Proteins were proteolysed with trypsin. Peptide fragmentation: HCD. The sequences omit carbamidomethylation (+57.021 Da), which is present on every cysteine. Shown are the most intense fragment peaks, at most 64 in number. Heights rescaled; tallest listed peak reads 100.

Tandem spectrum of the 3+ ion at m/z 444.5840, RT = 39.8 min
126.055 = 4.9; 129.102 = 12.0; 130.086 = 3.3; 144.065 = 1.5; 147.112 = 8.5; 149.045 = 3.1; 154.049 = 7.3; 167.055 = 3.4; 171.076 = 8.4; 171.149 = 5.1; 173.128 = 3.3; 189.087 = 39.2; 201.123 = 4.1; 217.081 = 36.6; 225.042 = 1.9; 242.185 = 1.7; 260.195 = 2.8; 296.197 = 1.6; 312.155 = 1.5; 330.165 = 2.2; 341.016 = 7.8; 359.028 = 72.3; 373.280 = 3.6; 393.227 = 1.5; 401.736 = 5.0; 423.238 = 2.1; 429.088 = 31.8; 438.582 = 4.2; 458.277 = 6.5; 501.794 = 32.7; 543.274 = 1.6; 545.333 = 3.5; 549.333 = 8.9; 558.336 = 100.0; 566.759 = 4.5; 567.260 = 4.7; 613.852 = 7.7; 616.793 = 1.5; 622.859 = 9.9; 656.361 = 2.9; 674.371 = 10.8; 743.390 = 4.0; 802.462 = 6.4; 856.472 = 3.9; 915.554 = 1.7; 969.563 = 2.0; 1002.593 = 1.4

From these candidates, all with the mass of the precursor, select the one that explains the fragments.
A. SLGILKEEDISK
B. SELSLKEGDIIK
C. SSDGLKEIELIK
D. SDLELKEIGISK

SELSLKEGDIIK, candidate B.

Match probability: 99%
Explained peaks:
- 129.10: y1-H2O
- 130.09: y1-NH3
- 147.11: y1
- 173.13: int. LS-CO
- 189.09: a2
- 201.12: int. LS
- 217.08: b2
- 242.19: y2-H2O
- 260.20: y2
- 312.16: b3-H2O
- 330.17: b3
- 373.28: y3
- 393.23: y7-NH3^2
- 401.74: y7^2
- 438.58: p-H2O^3
- 458.28: y8^2
- 501.79: y9^2
- 545.33: y5
- 549.33: y10-H2O^2
- 558.34: y10^2
- 613.85: y11-H2O^2
- 622.86: y11^2
- 656.36: y6-H2O
- 674.37: y6
- 802.46: y7
- 915.55: y8